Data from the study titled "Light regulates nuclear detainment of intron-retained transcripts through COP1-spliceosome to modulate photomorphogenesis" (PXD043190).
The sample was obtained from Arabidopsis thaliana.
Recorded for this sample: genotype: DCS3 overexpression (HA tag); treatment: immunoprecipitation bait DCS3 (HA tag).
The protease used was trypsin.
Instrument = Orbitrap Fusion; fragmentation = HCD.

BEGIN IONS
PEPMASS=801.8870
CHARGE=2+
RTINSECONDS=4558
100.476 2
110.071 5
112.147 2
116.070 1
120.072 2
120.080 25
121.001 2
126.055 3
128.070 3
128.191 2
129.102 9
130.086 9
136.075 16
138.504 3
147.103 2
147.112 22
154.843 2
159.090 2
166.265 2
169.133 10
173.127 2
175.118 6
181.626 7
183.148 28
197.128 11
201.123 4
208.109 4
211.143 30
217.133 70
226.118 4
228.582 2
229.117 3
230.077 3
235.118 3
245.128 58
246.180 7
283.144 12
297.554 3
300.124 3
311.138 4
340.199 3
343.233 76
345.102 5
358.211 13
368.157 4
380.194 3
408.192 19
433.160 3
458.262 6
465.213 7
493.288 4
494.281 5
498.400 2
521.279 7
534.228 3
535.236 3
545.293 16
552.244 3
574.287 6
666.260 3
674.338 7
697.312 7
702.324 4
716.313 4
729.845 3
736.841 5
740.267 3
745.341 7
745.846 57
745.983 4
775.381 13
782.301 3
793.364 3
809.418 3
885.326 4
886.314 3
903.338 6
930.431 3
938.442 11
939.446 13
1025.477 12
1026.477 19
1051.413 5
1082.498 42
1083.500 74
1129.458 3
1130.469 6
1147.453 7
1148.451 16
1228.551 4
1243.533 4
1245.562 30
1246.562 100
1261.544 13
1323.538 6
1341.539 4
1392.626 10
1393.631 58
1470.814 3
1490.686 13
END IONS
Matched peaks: 147.112 (y1); 246.180 (y2); 343.233 (y3); 458.262 (y4); 545.293 (y5); 674.338 (y6); 775.381 (y7); 938.442 (y8); 1025.477 (y9); 1082.498 (y10); 1245.562 (y11); 1392.626 (y12); 745.341 (y13++); 211.143 (b2); 358.211 (b3); 521.279 (b4); 129.102 (y1-H2O); 130.086 (y1-NH3); 340.199 (b3-H2O); 183.148 (a2); 793.364 (precursor-NH3++); 368.157 (internal FYG); 408.192 (internal PFY); 465.213 (internal PFYG); 552.244 (internal PFYGS); 120.080 (immonium F); 136.075 (immonium Y)
Candidate: IPFYGSYTESDPVK
Match confidence: confident, 99%
Modifications: none; Chemical formula: C75H107N15O24; Error: -1.2 ppm; Cleavages seen: 13 of 13; Precursor neutral mass: 1601.759 Da; Residues whose order the peaks leave open: none